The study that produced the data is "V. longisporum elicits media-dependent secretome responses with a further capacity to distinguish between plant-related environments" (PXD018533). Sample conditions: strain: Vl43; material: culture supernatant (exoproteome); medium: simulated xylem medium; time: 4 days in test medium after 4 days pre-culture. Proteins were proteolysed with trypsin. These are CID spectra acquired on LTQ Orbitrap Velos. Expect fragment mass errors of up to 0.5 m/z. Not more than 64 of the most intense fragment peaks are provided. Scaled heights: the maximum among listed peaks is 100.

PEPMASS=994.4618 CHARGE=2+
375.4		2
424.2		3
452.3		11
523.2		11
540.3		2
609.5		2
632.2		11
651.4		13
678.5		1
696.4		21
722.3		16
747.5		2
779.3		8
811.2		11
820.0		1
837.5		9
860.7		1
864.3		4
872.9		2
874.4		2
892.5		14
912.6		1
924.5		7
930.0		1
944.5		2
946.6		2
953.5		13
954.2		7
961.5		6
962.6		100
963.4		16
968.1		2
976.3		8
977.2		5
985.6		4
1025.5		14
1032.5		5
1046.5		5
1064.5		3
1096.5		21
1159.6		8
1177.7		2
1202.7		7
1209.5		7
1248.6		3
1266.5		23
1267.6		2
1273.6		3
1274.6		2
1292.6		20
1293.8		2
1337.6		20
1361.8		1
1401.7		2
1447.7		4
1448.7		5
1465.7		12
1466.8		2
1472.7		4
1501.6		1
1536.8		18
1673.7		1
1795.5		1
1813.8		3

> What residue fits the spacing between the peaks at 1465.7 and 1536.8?
Here the gap is 71.1, a match for alanine (A) with its residue mass of 71.0.

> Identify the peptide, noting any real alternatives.
[Acetyl]-SNAHAQAGLATLDSSM[Oxidation]AER
Probability correct: 0.99
Runners-up: n/a

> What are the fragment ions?
y12 = 1266.5; y6 = 696.4; y10 = 1096.5; b13 = 1292.6; y13 = 1337.6; y15 = 1536.8; b7 = 722.3; y9 = 1025.5; b9 = 892.5; b6 = 651.4; y14 = 1465.7; b5 = 523.2; y7 = 811.2; b4 = 452.3; y16^2+ = 837.5; b12-H2O = 1159.6; b8 = 779.3; y8 = 924.5; y11 = 1209.5; b11-H2O = 1046.5; precursor-H2O^2+ = 985.6; y14-H2O = 1447.7; b18 = 1813.8; b11 = 1064.5; a4 = 424.2; y12-H2O = 1248.6; y17^2+ = 872.9; b9-H2O = 874.4; b12 = 1177.7; y12 isotope = 1267.6; b13 isotope = 1293.8

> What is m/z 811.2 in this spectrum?
The ion y7 gives the peak at m/z 811.2; it corresponds to the last 7 residues (DSSMAER), charge 1+.

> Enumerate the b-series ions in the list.
b4, b5, b6, b7, b8, b9, b11, b12, b13 and b18.